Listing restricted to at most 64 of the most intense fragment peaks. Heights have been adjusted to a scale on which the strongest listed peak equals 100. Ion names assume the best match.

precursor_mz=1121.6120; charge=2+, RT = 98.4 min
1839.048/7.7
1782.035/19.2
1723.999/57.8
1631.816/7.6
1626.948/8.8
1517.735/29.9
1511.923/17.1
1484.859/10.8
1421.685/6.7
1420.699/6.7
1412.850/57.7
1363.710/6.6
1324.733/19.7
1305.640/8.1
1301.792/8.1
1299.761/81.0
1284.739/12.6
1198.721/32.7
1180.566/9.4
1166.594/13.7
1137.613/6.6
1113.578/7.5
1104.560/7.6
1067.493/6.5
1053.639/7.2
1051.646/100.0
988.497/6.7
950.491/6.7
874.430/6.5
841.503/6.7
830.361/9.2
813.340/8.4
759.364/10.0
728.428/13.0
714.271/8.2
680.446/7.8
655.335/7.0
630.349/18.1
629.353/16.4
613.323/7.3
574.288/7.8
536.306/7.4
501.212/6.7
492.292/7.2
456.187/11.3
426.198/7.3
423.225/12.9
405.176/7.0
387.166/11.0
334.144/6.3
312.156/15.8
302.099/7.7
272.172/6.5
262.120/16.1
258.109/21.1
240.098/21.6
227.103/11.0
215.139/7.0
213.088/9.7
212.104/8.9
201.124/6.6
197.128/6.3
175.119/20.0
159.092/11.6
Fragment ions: {"175.119": "y1", "492.292": "y4", "629.353": "y5", "728.428": "y6", "841.503": "y7", "1051.646": "y9", "1198.721": "y10", "1299.761": "y11", "1412.850": "y12", "1511.923": "y13", "1626.948": "y14", "1723.999": "y15", "258.109": "b2", "405.176": "b3", "830.361": "b7", "240.098": "b2-H2O", "387.166": "b3-H2O", "501.212": "b4-H2O", "714.271": "b6-NH3", "813.340": "b7-NH3", "197.128": "IT-H2O internal", "212.104": "NP internal", "213.088": "PD internal", "215.139": "IT internal", "262.120": "FN internal", "312.156": "PDV internal", "426.198": "NPDV internal"}
Matches:
- EQFNPDVITFPIIVHFGIR (very high, 99%)
Precursor error: +6.6 ppm | Intensity explained: 62% | Source protein: Ribonuclease 3 (DROSHA, Q9NRR4) | Location: 760-778

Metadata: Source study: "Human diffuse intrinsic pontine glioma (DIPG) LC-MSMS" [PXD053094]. Sample organism: Homo sapiens. The sample: material: anti-Flag immunoprecipitate from whole-cell lysate; extract: Flag affinity pull-down, SDS-PAGE gel bands. The protein sample was treated with trypsin for digestion. Mass spectrometer: Q Exactive HF. Fragmentation method: HCD.